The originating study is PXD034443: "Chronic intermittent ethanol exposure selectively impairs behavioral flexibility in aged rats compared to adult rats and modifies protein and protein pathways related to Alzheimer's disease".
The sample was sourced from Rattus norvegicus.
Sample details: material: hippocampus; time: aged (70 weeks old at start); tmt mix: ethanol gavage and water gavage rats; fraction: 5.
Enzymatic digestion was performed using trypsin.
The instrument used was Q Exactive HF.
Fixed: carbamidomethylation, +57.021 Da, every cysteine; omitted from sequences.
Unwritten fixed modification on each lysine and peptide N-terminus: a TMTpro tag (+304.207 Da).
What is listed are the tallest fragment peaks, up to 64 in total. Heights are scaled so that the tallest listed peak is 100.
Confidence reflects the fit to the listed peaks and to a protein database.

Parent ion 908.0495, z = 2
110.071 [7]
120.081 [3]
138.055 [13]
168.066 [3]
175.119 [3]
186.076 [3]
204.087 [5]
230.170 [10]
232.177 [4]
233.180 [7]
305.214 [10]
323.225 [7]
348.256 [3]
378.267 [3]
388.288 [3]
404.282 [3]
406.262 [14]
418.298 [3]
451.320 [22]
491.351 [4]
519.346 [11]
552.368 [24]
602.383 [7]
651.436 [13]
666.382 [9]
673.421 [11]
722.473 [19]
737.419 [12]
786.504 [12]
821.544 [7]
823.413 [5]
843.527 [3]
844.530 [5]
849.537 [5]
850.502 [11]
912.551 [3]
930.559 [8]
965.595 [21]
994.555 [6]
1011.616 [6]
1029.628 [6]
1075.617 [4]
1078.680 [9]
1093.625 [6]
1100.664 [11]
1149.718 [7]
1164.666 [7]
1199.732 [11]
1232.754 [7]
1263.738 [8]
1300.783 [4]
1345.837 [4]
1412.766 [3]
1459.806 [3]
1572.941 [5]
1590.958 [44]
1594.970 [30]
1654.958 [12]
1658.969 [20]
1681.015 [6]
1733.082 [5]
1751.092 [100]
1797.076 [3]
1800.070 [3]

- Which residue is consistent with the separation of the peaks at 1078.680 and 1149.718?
  Here the gap is 71.038, a match for alanine (A) with its residue mass of 71.037.

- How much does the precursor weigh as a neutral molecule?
  With 1.00728 as the proton mass, (m/z − 1.00728) × 2 = 1814.084 Da.

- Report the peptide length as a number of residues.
  It contains 12 residues.

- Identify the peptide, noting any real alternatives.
  TLM[Oxidation]ALGSVAVTK (0.99)

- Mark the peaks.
  451.32 -> y_1; 552.37 -> y_2; 651.44 -> y_3; 722.47 -> y_4; 821.54 -> y_5; 965.60 -> y_7; 1078.68 -> y_8; 1149.72 -> y_9; 406.26 -> b_1; 519.35 -> b_2; 666.38 -> b_3; 737.42 -> b_4; 850.50 -> b_5; 994.56 -> b_7; 1093.63 -> b_8; 1164.67 -> b_9; 1263.74 -> b_10; 1232.75 -> y_10-CH4SO; 1345.84 -> y_11-CH4SO; 602.38 -> b_3-CH4SO; 673.42 -> b_4-CH4SO; 786.50 -> b_5-CH4SO; 843.53 -> b_6-CH4SO; 930.56 -> b_7-CH4SO; 1029.63 -> b_8-CH4SO; 1075.62 -> b_8-H2O; 1100.66 -> b_9-CH4SO; 1199.73 -> b_10-CH4SO; 1300.78 -> b_11-CH4SO; 378.27 -> a_1; 491.35 -> a_2; 305.21 -> whole tag

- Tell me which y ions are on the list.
  y1, y2, y3, y4, y5, y7, y8 and y9.

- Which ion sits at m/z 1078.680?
  The signal at m/z 1078.680 is annotated y_8: the last 8 residues (LGSVAVTK), charge 1+.